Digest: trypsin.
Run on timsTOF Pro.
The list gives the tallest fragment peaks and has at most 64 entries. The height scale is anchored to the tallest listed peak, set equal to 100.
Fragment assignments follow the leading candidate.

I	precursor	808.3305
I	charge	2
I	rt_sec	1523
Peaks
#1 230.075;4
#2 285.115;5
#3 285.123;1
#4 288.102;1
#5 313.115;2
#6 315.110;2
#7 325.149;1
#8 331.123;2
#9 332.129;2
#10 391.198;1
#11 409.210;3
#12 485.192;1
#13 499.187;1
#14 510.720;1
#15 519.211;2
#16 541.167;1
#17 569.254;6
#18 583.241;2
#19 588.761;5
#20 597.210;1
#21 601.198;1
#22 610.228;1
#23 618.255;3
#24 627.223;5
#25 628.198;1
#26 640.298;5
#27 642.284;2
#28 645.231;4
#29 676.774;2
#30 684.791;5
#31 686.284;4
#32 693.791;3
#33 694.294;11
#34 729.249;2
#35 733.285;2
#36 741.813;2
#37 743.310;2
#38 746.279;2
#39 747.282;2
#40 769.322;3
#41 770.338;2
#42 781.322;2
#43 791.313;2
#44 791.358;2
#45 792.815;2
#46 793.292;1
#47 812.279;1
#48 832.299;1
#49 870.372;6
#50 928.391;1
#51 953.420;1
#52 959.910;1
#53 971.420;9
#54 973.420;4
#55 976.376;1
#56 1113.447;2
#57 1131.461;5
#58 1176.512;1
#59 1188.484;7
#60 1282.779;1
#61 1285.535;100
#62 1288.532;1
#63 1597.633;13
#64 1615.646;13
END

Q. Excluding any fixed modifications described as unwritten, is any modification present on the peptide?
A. Yes, specifically carbamidomethylation on C6 and carbamidomethylation on C11.

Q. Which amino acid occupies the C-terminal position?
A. Arginine (R).

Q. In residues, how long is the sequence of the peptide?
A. Residues: 14.

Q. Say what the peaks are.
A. 230.075 -> b2; 313.115 -> b3-H2O; 315.110 -> internal-PGC(+57.02); 331.123 -> b3; 485.192 -> b5; 569.254 -> y4; 627.223 -> b6-H2O; 628.198 -> b6-NH3; 640.298 -> y5; 645.231 -> b6; 684.791 -> y12-H2O 2+; 693.791 -> y12 2+; 729.249 -> b7-NH3; 741.813 -> y13-H2O 2+; 746.279 -> b7; 769.322 -> y6; 870.372 -> y7; 953.420 -> y8-H2O; 971.420 -> y8; 976.376 -> b9; 1113.447 -> y9-H2O; 1131.461 -> y9; 1188.484 -> y10; 1285.535 -> y11; 1615.646 -> parent

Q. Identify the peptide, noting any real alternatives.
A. {"DNTPGC(+57.02)TTEAC(+57.02)SFR": "99%"}